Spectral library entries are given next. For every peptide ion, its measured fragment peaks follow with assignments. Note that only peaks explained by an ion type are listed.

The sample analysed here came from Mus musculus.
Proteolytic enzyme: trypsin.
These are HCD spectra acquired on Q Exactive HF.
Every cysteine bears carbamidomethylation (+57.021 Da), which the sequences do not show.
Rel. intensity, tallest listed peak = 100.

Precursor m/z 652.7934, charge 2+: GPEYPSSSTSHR
127.086, 20 (a2)
136.075, 13 (imm(Y))
155.081, 31 (b2)
158.092, 11 (y1-NH3)
175.118, 41 (y1)
199.107, 2 (PE-CO internal)
227.102, 5 (PE internal)
256.128, 10 (a3)
266.112, 5 (b3-H2O)
284.123, 48 (b3)
293.111, 5 (EY internal)
419.191, 15 (a4)
429.705, 7 (y8++)
447.187, 4 (b4)
511.240, 3 (y9++)
587.286, 3 (y5)
674.320, 5 (y6)
761.352, 14 (y7)
840.391, 7 (y8-H2O)
841.378, 7 (y8-NH3)
858.403, 100 (y8)
1021.468, 12 (y9)
1150.511, 6 (y10)
Assignment confidence: 0.99

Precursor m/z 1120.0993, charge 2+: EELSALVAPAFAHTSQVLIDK
120.081, 10 (imm(F))
129.102, 17 (y1-H2O)
130.086, 9 (y1-NH3)
147.112, 17 (y1)
185.128, 5 (AL internal)
201.122, 5 (LS internal)
231.096, 5 (a2)
243.133, 5 (EL internal)
254.148, 9 (LSA-H2O internal)
259.092, 31 (b2)
262.139, 18 (y2)
272.159, 20 (LSA internal)
354.165, 13 (b3-H2O)
371.226, 10 (SALV internal)
372.177, 18 (b3)
375.221, 13 (y3)
401.201, 12 (ELSA internal)
441.195, 14 (b4-H2O)
488.305, 10 (y4)
512.232, 38 (b5-H2O)
530.244, 31 (b5)
625.312, 21 (b6-H2O)
643.325, 28 (b6)
802.460, 11 (y7)
903.511, 12 (y8)
1040.572, 17 (y9)
1258.671, 9 (y11)
1426.765, 100 (y13)
1497.802, 60 (y14)
1596.876, 27 (y15)
1709.947, 10 (y16)
Assignment confidence: 0.99

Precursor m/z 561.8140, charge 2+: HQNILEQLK
129.102, 100 (y1-H2O)
130.086, 43 (y1-NH3)
147.112, 45 (y1)
249.097, 12 (b2-NH3)
260.194, 7 (y2)
266.121, 8 (b2)
362.155, 7 (b3-H2O)
493.245, 7 (b4)
606.331, 9 (b5)
735.374, 7 (b6)
857.496, 8 (y7)
Assignment confidence: 0.99

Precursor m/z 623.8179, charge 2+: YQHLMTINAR
136.075, 88 (imm(Y))
158.092, 13 (y1-NH3)
175.118, 85 (y1)
223.153, 14 (HL-CO internal)
251.149, 16 (HL internal)
343.170, 13 (y3-NH3)
379.205, 11 (QHL internal)
429.187, 44 (b3)
478.258, 20 (y8++)
574.331, 14 (y5)
705.368, 100 (y6)
818.462, 72 (y7)
955.512, 56 (y8)
Assignment confidence: 0.99

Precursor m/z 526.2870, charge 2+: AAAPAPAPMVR
141.102, 67 (AP-CO internal)
143.081, 51 (b2)
158.092, 3 (y1-NH3)
169.097, 82 (AP internal)
175.119, 24 (y1)
214.118, 9 (b3)
229.098, 2 (PM internal)
240.134, 15 (AAP internal)
283.176, 2 (a4)
311.170, 9 (b4)
335.687, 28 (y6++)
337.187, 4 (APAP internal)
485.254, 6 (y4-NH3)
502.278, 45 (y4)
573.317, 12 (y5)
653.339, 2 (y6-NH3)
670.368, 100 (y6)
741.406, 23 (y7)
838.456, 46 (y8)
Assignment confidence: 0.99